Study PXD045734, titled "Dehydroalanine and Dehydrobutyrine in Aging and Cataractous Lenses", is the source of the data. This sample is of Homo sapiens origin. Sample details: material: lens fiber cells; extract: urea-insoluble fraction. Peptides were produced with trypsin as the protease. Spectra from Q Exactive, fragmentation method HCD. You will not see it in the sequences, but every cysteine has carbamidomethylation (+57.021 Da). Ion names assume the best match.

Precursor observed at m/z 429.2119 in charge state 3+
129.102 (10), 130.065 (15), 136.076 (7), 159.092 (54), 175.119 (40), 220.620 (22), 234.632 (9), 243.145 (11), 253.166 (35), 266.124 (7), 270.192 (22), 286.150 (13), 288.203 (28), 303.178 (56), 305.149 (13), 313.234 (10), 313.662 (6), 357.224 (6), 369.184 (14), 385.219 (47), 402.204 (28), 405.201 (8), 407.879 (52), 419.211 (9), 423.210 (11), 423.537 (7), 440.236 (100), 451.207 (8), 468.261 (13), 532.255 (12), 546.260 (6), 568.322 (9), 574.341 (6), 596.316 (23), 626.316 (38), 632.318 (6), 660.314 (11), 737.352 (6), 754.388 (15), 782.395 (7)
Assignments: 440.236 [y3] | 303.178 [y2] | 159.092 [imm(W)] | 407.879 [parent-CH4SO(3+)] | 385.219 [b3] | 175.119 [y1] | 626.316 [y4] | 253.166 [b2-NH3] | 596.316 [b5-CH4SO] | 270.192 [b2] | 220.620 [y3(2+)] | 286.150 [y2-NH3] | 305.149 [y4-NH3(2+)] | 532.255 [b4] | 423.210 [parent-H2O(3+)] | 660.314 [b5] | 419.211 [y6-CH4SO(2+)] | 451.207 [y6(2+)] | 423.537 [parent-NH3(3+)] | 266.124 [HQ internal] | 782.395 [b6-CH4SO] | 737.352 [y5-NH3] | 632.318 [a5] | 313.662 [y4(2+)] | 357.224 [a3]
Top candidate: IRDM(ox)QWHQR
Estimated confidence: 99%
Other contenders: nothing close
PTMs: oxidation on M4
Elemental formula: C54H84N20O15S
Monoisotopic mass: 1284.6146 Da
Precursor error: -0.5 ppm
Bonds covered: 7 of 8
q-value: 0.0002
Source protein: Beta-crystallin B2 (CRYBB2, P43320)
Position in protein: 190-198
Observed mass: 1284.614 Da
Order not shown by the fragments: I1-R2